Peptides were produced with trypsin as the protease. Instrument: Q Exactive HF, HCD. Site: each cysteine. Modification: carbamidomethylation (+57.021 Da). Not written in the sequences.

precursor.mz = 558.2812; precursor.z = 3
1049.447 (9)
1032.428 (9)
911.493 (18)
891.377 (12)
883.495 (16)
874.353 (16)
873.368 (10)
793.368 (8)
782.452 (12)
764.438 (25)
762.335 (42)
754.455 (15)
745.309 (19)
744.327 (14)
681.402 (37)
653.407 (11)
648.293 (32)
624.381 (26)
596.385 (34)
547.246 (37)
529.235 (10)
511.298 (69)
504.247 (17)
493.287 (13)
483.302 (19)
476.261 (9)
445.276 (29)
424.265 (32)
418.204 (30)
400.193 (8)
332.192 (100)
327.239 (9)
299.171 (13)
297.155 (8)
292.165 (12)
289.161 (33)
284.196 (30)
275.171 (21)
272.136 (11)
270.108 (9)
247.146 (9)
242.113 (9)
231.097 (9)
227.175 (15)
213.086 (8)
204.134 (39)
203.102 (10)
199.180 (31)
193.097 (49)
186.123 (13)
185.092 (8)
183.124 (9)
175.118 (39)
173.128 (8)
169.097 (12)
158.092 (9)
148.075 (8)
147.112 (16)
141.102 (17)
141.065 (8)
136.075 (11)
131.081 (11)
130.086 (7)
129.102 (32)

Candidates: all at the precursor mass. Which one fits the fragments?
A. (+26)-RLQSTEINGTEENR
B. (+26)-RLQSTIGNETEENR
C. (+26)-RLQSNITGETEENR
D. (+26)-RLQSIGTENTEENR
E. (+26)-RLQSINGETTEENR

Answer: D

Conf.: probable
Fragment matches: {"y1-NH3+": 158.092, "y1+": 175.118, "b1+": 183.124, "internal-TE-CO": 203.102, "internal-TE-H2O": 213.086, "internal-TE": 231.097, "b4-H2O++": 247.146, "y2-NH3+": 272.136, "y2+": 289.161, "y3-H2O+": 400.193, "y3+": 418.204, "b3+": 424.265, "a4+": 483.302, "b4-H2O+": 493.287, "b4+": 511.298, "y4-H2O+": 529.235, "y4+": 547.246, "a5+": 596.385, "b5+": 624.381, "y5+": 648.293, "a6+": 653.407, "b6+": 681.402, "y6-H2O+": 744.327, "y6-NH3+": 745.309, "a7+": 754.455, "y6+": 762.335, "b7-H2O+": 764.438, "b7+": 782.452, "y7-H2O+": 873.368, "y7-NH3+": 874.353, "a8+": 883.495, "y7+": 891.377, "b8+": 911.493, "y9-NH3+": 1032.428, "y9+": 1049.447}